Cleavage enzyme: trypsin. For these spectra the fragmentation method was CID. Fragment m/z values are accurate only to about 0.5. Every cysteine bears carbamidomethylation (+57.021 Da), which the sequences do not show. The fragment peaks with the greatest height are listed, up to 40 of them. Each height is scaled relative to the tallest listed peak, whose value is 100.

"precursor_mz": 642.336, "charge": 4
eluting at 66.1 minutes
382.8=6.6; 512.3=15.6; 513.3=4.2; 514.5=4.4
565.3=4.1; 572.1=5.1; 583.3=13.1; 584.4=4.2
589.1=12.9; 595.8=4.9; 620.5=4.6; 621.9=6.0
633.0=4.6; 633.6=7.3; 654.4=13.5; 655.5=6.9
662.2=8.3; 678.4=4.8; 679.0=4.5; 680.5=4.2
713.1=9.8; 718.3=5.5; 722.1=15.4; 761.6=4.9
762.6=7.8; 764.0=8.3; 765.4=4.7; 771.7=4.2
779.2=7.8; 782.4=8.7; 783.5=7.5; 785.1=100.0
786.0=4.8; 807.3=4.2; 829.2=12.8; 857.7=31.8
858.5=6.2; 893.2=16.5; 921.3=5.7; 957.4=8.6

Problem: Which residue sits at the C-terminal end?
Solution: K = lysine.

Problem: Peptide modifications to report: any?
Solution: Negative.

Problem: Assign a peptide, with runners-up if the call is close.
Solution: TIAEIAHQHGAIISVDGAQAAPHMK - 0.99

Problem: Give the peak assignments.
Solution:
512.3	y4
583.3	y5
584.4	y5+i
621.9	b12^2
654.4	y6
655.5	y6+i
662.2	b20^3
678.4	b13^2
713.1	b14-H2O^2
722.1	b14^2
764.0	b23^3
765.4	y7-NH3
782.4	y7
785.1	y23^3
829.2	b16^2
857.7	b17^2
893.2	b18^2
957.4	b19^2

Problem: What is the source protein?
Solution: Probable cysteine desulfurase (csd, P63518), residues 188 to 212.